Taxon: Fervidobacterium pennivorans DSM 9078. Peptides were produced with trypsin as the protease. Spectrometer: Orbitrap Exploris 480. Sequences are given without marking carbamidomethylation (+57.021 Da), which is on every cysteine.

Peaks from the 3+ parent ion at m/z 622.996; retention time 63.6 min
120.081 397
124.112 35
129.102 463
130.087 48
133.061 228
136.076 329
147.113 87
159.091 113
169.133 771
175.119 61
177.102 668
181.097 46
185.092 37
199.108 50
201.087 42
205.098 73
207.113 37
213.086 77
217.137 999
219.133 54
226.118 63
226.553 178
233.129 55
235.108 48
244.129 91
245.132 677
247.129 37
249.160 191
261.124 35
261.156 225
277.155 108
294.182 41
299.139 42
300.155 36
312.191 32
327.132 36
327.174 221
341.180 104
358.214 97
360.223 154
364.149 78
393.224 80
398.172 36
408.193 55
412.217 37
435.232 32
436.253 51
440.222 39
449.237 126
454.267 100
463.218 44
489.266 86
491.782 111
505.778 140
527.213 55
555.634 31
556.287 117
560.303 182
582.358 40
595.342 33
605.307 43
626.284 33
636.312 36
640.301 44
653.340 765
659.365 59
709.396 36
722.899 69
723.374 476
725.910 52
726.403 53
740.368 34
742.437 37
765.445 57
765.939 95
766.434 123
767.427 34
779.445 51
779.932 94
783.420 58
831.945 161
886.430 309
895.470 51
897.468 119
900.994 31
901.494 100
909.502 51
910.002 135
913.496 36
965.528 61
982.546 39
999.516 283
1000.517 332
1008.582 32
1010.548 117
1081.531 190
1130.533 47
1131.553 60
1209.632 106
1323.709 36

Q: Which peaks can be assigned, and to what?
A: 175.119 -> y(1) +R, 393.224 -> y(3) +FA, 556.287 -> y(4) +Y, 653.340 -> y(5) +P, 327.174 -> y(5)^2, 895.470 -> y(7) +EI, 1081.531 -> y(9) +GE, 1209.632 -> y(10) +K, 725.910 -> y(12)^2 +KL, 783.420 -> y(13)^2 +D, 831.945 -> y(14)^2 +P, 205.098 -> b(2) +GF, 636.312 -> y(5)-17, 177.102 -> a(2), 341.180 -> internal PDK, 408.193 -> internal PYF, 454.267 -> internal PDKL, 582.358 -> internal PDKLK, 120.081 -> imm. F, 136.076 -> imm. Y

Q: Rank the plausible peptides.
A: GFPDKLKGEEIPYFAR
Certainty: near certain, 99%
Competing matches: none
Probably mixed in: LMLYYAEVNK [z=2] - 147.113 -> y(1), 245.132 -> b(2), 261.156 -> y(2), 358.214 -> b(3), 360.223 -> y(3), 489.266 -> y(4), 560.303 -> y(5), 886.430 -> y(7), 999.516 -> y(8)